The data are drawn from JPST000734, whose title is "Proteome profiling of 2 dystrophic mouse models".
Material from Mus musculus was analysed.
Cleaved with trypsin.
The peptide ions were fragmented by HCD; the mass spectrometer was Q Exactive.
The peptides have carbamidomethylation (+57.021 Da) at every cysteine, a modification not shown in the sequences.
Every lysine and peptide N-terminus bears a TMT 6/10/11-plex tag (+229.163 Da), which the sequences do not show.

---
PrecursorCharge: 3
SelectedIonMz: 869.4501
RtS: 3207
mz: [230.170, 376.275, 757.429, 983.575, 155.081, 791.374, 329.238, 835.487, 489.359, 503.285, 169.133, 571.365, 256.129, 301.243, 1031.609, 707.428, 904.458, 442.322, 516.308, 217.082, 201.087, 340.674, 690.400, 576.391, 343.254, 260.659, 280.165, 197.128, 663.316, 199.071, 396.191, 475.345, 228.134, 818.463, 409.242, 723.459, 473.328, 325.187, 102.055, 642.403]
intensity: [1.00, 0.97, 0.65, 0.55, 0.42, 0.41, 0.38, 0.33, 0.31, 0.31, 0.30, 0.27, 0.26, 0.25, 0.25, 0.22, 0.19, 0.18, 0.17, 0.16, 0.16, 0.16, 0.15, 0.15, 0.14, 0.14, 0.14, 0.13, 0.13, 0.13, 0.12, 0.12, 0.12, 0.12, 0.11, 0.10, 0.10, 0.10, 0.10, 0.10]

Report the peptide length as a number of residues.
Residue count: 18.

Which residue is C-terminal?
K (lysine).

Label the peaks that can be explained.
376.275 = y1 +K, 489.359 = y2 +L, 707.428 = y3 +W[Dioxidation], 835.487 = y4 +Q, 1031.609 = y6 +PV, 516.308 = y6^2+, 343.254 = b1 +L, 503.285 = b2 +C, 663.316 = b3 +C, 791.374 = b4 +Q, 904.458 = b5 +L, 690.400 = y3-NH3, 818.463 = y4-NH3, 256.129 = internal PGT, 325.187 = internal PVQ, 102.055 = Imm-E, 230.170 = tag ion

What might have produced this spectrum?
LCCQLSEAEPGTPVQW[Dioxidation]LK 90%

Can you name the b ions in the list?
b1, b2, b3, b4 and b5.

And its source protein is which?
Obscurin (Obscn, A2AAJ9), residues 5032 to 5049.

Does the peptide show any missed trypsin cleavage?
None.

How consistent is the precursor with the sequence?
The deviation from the calculated m/z of 869.4501 is 0.0 ppm.